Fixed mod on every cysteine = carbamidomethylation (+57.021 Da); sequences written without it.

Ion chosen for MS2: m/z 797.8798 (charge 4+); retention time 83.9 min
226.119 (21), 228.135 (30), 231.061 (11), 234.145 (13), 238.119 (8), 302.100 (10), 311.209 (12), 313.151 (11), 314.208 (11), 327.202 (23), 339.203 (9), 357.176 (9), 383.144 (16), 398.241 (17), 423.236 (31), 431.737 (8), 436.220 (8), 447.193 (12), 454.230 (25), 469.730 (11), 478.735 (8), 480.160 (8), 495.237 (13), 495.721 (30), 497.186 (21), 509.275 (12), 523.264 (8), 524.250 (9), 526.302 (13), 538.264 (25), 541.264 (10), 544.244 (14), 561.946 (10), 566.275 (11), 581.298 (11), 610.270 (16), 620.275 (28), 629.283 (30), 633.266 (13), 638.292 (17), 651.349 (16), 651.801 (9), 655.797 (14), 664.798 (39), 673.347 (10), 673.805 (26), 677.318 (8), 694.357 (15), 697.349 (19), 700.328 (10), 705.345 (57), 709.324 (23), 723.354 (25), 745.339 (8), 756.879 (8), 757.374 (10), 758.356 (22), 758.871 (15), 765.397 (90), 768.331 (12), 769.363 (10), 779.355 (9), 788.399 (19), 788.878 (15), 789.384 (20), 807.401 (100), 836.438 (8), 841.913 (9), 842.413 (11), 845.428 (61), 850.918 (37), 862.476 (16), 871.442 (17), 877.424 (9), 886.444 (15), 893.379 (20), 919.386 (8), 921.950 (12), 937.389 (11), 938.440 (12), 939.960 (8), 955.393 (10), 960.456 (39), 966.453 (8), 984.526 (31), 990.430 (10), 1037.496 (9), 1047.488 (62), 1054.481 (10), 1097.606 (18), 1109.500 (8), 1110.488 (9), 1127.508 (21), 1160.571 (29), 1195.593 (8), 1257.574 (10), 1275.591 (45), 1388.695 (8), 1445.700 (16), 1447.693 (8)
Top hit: DDAPPHYPPPSTAAASPAGLDLSN[+0.9840]GHLDTFR
ID confidence: firm
Modified residues: deamidation on N24 | Theoretical neutral mass: 3187.4847 Da | Explained intensity: 53% | Cleavages seen: 23 of 30 | Source protein: Zinc finger and BTB domain-containing protein 7B (ZBTB7B, O15156) | Protein's organism: Homo sapiens | Neutral mass: 3187.490 Da
Fragment annotation: int(PAG) (226.119), b2 (231.061), b3 (302.100), int(SPAG) (313.151), int(PAGL) (339.203), int(PSTA) (357.176), y3 (423.236), b8++ (447.193), int(PPSTA) (454.230), int(PPHY) (495.237), b9++ (495.721), y9++ (524.250), y4 (538.264), b10++ (544.244), b12-H2O++ (629.283), b6 (633.266), b12++ (638.292), y5 (651.349), b13-H2O++ (664.798), b13++ (673.805), b14-H2O++ (700.328), b14++ (709.324), y13++ (723.354), y14++ (758.871), b16-H2O++ (779.355), y6 (788.399), y15++ (807.401), y16-H2O++ (841.913), y16-NH3++ (842.413), y7 (845.428), y16++ (850.918), y17-H2O++ (877.424), y17++ (886.444), b8 (893.379), y18++ (921.950), y8 (960.456), b9 (990.430), y9 (1047.488), y10 (1160.571), b12-H2O (1257.574), y11 (1275.591), y12 (1388.695), y13 (1445.700)

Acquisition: The sample originates from Homo sapiens. Sample details: treatment: SP1 motif DNA; method: label-free; digestion: trypsin and LysC. Digestion: trypsin. Precursor fragmentation: HCD.